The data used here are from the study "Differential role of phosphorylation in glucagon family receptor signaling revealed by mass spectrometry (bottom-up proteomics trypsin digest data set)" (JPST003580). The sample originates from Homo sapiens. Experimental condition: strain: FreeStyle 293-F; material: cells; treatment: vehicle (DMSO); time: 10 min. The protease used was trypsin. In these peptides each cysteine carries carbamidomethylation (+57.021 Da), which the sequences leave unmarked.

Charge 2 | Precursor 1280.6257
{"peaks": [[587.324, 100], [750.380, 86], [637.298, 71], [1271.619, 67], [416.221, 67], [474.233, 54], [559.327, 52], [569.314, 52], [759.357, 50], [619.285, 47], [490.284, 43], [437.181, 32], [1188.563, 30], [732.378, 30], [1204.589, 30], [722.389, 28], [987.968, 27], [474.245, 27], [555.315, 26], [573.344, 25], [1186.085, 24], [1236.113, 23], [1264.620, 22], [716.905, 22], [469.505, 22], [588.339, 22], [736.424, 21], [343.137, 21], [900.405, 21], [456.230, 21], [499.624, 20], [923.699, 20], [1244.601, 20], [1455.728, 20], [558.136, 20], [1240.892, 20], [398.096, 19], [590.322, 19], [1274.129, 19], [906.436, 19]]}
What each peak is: 490.284 is y4, 736.424 is y6, 1455.728 is y12, 474.233 is b4, 587.324 is b5, 750.380 is b6, 343.137 is b3-18, 456.230 is b4-18, 569.314 is b5-18, 732.378 is b6-18, 559.327 is a5, 722.389 is a6, 1271.619 is prec-18^2
Potential peptides: {"LCSIIYPEENEVTEFFVTLEK": 0.90}
PTMs: only the fixed ones
Molecular formula: C117H178N24O38S
Calculated monoisotopic mass: 2559.2455 Da
Explained intensity: 44%
Backbone bonds with an ion: 6 of 20
Source protein: E3 ubiquitin-protein ligase UBR4 (UBR4, Q5T4S7)
Residues: 4335-4355
Observed mass: 2559.237 Da
Order taken from the database: L1-I4, P7-E9, N10-F15, F16-V17, T18-K21